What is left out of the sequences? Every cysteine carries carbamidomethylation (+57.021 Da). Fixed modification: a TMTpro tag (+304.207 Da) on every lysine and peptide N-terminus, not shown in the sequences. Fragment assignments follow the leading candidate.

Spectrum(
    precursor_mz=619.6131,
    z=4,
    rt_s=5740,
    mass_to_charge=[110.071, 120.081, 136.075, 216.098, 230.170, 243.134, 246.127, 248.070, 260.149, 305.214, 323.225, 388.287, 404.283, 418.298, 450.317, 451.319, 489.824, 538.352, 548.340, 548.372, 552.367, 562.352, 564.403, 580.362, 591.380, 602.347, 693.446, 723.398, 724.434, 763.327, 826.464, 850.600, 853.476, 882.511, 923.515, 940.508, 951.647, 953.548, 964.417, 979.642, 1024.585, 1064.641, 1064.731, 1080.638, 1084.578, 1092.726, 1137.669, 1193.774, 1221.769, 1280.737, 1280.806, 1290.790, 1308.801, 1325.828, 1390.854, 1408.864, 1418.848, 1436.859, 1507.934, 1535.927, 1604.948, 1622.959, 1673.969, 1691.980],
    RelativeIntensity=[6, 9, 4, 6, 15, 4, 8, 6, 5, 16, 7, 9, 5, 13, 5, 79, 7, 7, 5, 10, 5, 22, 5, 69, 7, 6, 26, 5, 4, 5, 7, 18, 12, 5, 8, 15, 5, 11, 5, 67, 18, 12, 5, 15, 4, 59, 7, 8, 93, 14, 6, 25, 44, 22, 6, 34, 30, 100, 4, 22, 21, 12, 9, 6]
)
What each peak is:
  451.319 y1
  580.362 y2
  693.446 y3
  853.476 y4
  940.508 y5
  418.298 b1
  850.600 b2
  979.642 b3
  1092.726 b4
  1221.769 b5
  1308.801 b6
  1436.859 b7
  1535.927 b8
  1622.959 b9
  562.352 y2-H2O
  538.352 b4-NH3++
  1290.790 b6-H2O
  1418.848 b7-H2O
  1604.948 b9-H2O
  951.647 a3
  1064.731 a4
  1193.774 a5
  1280.806 a6
  1408.864 a7
  1507.934 a8
  216.098 int SQ
  243.134 int EL
  248.070 int SC
  305.214 whole tag
Putative peptide: LKELESQVSCLEK (99%)
Modifications: only the fixed ones | Chemical formula: C90[13C]21H190N20[15N]6O33S | Matched intensity: 75% | Bonds covered: 12 of 12 | Source protein: Ribosome-binding protein 1 (Rrbp1, Q99PL5) | Location: 1189-1201 | Taxon: Mus musculus

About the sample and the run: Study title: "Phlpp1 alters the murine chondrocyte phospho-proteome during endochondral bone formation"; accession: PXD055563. Species: Mus musculus. Sample details: material: chondrocytes; extract: total protein (unenriched); fraction: 09. Proteolysis was carried out with trypsin. Spectrometer: Orbitrap Fusion Lumos.